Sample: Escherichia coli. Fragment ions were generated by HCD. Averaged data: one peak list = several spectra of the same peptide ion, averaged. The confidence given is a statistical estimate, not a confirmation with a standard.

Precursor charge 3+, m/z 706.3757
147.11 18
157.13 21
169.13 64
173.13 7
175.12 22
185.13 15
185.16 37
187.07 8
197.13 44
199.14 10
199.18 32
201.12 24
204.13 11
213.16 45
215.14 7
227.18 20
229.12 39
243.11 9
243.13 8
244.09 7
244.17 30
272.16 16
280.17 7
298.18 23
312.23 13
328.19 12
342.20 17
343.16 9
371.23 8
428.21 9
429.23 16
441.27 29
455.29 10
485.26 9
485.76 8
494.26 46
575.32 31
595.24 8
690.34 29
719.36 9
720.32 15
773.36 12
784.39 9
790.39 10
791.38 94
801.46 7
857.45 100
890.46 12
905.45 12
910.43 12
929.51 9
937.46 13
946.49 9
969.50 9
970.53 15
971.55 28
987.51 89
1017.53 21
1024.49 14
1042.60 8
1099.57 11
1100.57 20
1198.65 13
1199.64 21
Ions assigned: y1 +K at 147.11 | y2 +G at 204.13 | y7 at 575.32 | y8 +N[Deamidated] at 690.34 | y10 +VT at 890.46 | y11 +P at 987.51 | y11++ at 494.26 | b2 +IL at 227.18 | b9 at 946.49 | b10 +A at 1017.53 | y11-H2O at 969.50 | y11-H2O++ at 485.26 | y20-NH3++ at 937.46 | a2 at 199.18 | internal-PVT-H2O at 280.17 | internal-PVT at 298.18 | y11-H2O++ isotope at 485.76
Likeliest peptide: ILPVTSGN[Deamidated]YAIPVTN[Deamidated]GSGAVGK - 90%
Modified residues: deamidation on N8 and deamidation on N15
Formula: C94H153N23O32
Stretches of unproven order: P3-Y9, V13-T14, G16-V20